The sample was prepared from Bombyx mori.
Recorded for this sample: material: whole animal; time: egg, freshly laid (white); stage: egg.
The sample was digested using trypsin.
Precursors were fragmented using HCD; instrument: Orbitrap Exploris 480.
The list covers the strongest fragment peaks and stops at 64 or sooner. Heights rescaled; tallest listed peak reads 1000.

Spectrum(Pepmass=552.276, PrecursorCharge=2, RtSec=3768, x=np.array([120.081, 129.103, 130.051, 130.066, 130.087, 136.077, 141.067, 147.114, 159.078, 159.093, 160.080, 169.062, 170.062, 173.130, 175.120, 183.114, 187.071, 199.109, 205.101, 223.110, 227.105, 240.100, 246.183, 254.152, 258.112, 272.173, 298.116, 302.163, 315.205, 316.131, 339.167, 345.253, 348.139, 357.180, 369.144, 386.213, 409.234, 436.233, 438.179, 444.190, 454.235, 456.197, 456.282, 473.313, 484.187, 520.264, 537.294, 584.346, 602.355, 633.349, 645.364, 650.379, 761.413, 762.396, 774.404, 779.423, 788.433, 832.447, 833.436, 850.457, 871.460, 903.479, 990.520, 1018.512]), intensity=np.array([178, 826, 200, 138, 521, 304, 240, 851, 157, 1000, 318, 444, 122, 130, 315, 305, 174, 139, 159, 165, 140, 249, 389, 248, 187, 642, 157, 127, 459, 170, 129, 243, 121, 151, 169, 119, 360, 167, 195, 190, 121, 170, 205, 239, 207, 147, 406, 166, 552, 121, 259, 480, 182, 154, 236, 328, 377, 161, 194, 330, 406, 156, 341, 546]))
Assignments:
ion	m/z
y1-18	129.103
y1-17	130.087
y1	147.114
a2	159.078
immonium W	159.093
b2-18	169.062
b2	187.071
y2	246.183
int. EQV-18	339.167
y3	345.253
int. EQV	357.180
y6-17^2	386.213
int. WEQ	444.190
y4-17	456.282
y4	473.313
b4-18	484.187
y5-18	584.346
y5	602.355
y6	788.433
Assignment: EGEWEQVVK - 99%
PTMs: none | Chemical formula: C49H74N12O17 | Calculated monoisotopic mass: 1102.5295 Da | Bonds covered: 7 of 8 | Measured neutral mass: 1102.537 Da | Residues whose order the peaks leave open: E1-G2